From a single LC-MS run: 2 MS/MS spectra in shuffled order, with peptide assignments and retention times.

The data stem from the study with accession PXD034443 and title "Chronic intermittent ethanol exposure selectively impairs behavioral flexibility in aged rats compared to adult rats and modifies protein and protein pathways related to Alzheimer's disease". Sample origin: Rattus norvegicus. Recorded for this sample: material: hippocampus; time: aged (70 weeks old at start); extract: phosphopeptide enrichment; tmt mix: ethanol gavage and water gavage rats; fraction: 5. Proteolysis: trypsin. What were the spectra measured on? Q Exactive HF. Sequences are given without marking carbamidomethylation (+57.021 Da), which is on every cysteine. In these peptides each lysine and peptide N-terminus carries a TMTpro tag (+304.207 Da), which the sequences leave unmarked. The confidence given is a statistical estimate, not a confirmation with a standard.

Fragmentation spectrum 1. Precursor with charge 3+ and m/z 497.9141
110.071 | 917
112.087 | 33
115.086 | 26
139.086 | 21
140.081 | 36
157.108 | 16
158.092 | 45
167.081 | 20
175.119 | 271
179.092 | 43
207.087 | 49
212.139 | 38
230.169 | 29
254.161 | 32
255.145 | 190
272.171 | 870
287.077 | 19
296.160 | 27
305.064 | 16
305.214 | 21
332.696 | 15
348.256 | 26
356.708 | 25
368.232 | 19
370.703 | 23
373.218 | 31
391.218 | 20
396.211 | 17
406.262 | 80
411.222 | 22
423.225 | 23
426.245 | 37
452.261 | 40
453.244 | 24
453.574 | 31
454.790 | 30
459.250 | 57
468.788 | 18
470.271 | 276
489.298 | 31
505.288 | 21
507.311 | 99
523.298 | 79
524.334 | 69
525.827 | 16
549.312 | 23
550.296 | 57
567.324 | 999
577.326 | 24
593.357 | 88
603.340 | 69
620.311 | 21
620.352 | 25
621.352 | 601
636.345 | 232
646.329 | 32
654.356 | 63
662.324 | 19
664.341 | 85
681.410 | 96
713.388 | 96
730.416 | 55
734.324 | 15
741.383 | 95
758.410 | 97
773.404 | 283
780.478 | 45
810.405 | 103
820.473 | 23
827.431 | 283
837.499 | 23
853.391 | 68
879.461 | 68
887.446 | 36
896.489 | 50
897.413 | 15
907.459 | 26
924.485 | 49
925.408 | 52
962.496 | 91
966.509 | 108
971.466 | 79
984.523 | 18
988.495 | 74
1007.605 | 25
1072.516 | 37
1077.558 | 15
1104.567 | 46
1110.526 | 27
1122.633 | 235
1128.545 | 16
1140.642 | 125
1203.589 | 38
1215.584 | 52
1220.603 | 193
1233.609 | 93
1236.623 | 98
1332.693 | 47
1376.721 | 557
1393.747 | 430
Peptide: TTNHS[+79.9663]PPTPR
Confidence in the match: high, 99%
Identified fragments:
ion	m/z
y5	567.324
imm(H)	110.071
y2	272.171
b3	621.352
b5-H3PO4	827.431
y7-H3PO4	773.404
y4	470.271
y1	175.119
y6-H3PO4	636.345
y2-NH3	255.145
b2	507.311
b4	758.410
b4-NH3	741.383
a3	593.357
b1	406.262
y9-H3PO4	988.495
b3-H2O	603.340
y5-NH3	550.296
a4	730.416
b5	925.408
b6-H3PO4	924.485
y1-NH3	158.092
y4-H2O	452.261
y8-H3PO4	887.446
imm(R-NH3)	112.087
y2-H2O	254.161
b2-H2O	489.298
y3	373.218
int. PPT	296.160
y4-NH3	453.244
y5-H2O	549.312
b4-H2O 2+	370.703
intact tag	305.214
y1-H2O	157.108
int. HS[+79.9663]	305.064
a5	897.413
y6	734.324
Retention time: 27.2 min

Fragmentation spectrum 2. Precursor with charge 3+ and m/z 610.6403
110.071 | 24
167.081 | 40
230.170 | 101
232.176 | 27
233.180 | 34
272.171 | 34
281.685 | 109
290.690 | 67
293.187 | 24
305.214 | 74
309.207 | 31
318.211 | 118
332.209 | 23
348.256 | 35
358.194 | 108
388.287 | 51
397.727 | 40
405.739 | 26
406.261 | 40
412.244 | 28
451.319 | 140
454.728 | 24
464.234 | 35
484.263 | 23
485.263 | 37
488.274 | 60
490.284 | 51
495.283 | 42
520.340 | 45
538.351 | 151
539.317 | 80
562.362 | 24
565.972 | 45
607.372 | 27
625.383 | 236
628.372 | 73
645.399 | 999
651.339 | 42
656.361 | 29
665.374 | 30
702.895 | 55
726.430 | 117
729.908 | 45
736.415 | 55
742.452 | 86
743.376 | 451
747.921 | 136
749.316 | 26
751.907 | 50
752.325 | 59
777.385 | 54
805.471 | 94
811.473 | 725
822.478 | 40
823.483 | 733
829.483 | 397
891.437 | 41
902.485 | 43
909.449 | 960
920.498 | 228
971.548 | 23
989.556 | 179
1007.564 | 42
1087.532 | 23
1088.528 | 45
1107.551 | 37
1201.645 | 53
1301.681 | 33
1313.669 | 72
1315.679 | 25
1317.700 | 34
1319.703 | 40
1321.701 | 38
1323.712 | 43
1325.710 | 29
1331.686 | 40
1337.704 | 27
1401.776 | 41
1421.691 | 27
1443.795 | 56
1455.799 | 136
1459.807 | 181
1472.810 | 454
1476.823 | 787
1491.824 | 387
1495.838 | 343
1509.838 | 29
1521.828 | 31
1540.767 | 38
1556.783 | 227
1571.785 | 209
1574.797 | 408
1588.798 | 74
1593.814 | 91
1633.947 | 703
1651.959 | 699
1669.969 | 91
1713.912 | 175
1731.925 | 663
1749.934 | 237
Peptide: TRT[+79.9663]PS[+79.9663]PTSSK
Confidence in the match: high, 99%
Identified fragments:
ion	m/z
b3-H3PO4	645.399
b5-H3PO4	909.449
y5	823.483
b3	743.376
y3	625.383
y7-H3PO4	989.556
y2	538.351
y1	451.319
y4	726.430
b2 2+	281.685
y5-H2O	805.471
b4-H3PO4	742.452
intact tag	305.214
y2-H2O	520.340
y7-H3PO4 2+	495.283
b1	406.261
b7-H3PO4	1107.551
y5 2+	412.244
y3-H2O	607.372
b2	562.362
y7	1087.532
Retention time: 39.6 min